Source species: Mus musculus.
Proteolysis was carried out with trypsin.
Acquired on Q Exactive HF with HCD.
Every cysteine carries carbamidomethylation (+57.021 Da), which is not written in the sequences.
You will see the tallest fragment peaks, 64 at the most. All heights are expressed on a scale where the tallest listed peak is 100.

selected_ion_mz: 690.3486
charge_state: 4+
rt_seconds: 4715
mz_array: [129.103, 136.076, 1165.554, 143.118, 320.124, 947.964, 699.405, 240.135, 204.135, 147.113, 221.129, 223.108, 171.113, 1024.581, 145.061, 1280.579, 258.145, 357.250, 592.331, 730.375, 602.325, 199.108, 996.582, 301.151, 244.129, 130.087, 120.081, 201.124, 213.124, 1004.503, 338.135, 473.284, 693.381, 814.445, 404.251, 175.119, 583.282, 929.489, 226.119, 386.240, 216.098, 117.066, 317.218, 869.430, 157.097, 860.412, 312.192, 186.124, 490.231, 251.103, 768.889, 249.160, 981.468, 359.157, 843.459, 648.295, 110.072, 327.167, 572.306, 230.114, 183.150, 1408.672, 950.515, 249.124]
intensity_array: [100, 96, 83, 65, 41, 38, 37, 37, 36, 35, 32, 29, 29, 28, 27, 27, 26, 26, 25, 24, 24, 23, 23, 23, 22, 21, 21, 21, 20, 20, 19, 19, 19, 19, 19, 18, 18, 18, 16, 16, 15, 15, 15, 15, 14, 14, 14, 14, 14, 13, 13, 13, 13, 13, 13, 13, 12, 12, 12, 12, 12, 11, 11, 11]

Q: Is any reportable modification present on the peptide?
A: No modification to report.

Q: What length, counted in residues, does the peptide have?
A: Length: 27 residues.

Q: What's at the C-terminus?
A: Lysine (K).

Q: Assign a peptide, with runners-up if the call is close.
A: {"SGVGLSSYLSAAEKKDPSCQTSTSLGK": 0.99}

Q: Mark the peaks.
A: 117.066 a2, 129.103 y1-18, 130.087 y1-17, 136.076 imm. Y, 143.118 int. GL-28, 145.061 b2, 147.113 y1, 157.097 int. GV, 171.113 int. GL, 186.124 y2-18, 201.124 int. LS, 204.135 y2, 223.108 int. SY-28, 226.119 b3-18, 230.114 int. QT, 240.135 int. EK-18, 244.129 b3, 251.103 int. SY, 258.145 int. EK, 301.151 b4, 317.218 y3, 320.124 int. SSY-18, 338.135 int. SSY, 359.157 int. SAAE, 386.240 y4-18, 404.251 y4, 583.282 y11^2, 592.331 y6, 693.381 y7, 768.889 y14^2, 860.412 y16-17^2, 947.964 y18^2, 981.468 y9, 1004.503 y19^2, 1165.554 y11, 1280.579 y12, 1408.672 y13

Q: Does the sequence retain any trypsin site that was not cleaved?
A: Number missed: 2, directly after K14 and K15.

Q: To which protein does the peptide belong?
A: Specifically androgen-regulated gene protein (Sarg, Q8BI29), residues 490 to 516.

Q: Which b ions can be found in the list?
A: b2, b3 and b4.